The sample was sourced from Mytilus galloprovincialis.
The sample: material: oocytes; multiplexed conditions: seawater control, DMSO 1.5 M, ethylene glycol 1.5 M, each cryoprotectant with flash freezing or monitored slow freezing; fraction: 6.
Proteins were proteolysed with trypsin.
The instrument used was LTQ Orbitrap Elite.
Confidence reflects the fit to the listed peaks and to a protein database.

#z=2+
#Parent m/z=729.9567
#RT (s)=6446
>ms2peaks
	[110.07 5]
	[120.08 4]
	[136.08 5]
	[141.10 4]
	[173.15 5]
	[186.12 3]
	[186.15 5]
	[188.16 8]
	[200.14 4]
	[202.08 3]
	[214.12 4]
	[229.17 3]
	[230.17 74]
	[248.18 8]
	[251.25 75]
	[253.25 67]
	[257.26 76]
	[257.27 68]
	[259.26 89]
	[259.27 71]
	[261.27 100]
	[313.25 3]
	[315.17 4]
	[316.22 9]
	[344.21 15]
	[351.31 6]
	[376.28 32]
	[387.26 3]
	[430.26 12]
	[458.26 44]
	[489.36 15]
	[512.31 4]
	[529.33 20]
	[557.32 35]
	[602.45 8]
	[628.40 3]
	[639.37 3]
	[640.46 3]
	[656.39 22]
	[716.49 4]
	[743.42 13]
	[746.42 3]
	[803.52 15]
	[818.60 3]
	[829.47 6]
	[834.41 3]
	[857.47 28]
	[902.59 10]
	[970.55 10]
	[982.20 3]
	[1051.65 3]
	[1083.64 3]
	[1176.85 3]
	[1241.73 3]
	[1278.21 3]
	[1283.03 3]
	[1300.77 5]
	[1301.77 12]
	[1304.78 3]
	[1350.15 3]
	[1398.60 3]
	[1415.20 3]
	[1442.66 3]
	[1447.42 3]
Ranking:
* (tmt)-NNVVSNIIK(tmt), probability 0.99
Mods: a TMT 6/10/11-plex tag on the N-terminus and a TMT 6/10/11-plex tag on K9 | Chemical formula: C59[13C]8H117N15[15N]2O18 | Calculated mass: 1457.8972 Da | Matched intensity: 36% | Backbone bonds with an ion: 8 of 8 | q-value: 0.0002 | Neutral mass: 1457.899 Da | Order taken from the database: none
What each peak is:
  376.28 y1
  489.36 y2
  602.45 y3
  716.49 y4
  803.52 y5
  902.59 y6
  344.21 b1
  458.26 b2
  557.32 b3
  656.39 b4
  743.42 b5
  857.47 b6
  970.55 b7
  1083.64 b8
  639.37 b4-17
  316.22 a1
  430.26 a2
  529.33 a3
  628.40 a4
  829.47 a6
  315.17 int. SNI
  230.17 whole tag